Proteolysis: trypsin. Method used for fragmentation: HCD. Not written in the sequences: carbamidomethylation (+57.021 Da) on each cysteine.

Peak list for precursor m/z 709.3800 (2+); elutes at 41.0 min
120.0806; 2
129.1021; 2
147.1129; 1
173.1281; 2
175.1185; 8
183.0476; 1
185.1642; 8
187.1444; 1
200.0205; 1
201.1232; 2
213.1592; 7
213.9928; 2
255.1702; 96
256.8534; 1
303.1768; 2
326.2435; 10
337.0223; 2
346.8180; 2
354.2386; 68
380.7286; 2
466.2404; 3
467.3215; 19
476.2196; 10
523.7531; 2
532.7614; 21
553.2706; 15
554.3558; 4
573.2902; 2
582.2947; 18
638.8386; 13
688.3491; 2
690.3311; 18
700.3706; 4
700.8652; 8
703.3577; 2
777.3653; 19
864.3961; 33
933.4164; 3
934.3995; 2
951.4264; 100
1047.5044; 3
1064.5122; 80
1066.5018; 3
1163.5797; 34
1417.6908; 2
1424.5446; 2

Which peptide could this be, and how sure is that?
[Acetyl]-VIVLSSSHSYQR 90%

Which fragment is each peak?
175.12 -> y(1), 303.18 -> y(2), 466.24 -> y(3), 553.27 -> y(4), 690.33 -> y(5), 777.37 -> y(6), 864.40 -> y(7), 951.43 -> y(8), 476.22 -> y(8)^2, 1064.51 -> y(9), 532.76 -> y(9)^2, 1163.58 -> y(10), 582.29 -> y(10)^2, 638.84 -> y(11)^2, 255.17 -> b(2), 354.24 -> b(3), 467.32 -> b(4), 554.36 -> b(5), 933.42 -> y(8)-H2O, 934.40 -> y(8)-NH3, 523.75 -> y(9)-H2O^2, 573.29 -> y(10)-H2O^2, 326.24 -> a(3), 700.37 -> parent-H2O^2, 700.87 -> parent-NH3^2, 173.13 -> internal LS-CO, 185.16 -> internal IV-CO, 201.12 -> internal LS, 213.16 -> internal IV

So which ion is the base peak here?
The ion y(8) gives the peak at m/z 951.4264; it corresponds to the last 8 residues (SSSHSYQR), charge 1+.

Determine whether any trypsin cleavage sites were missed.
Count: 0.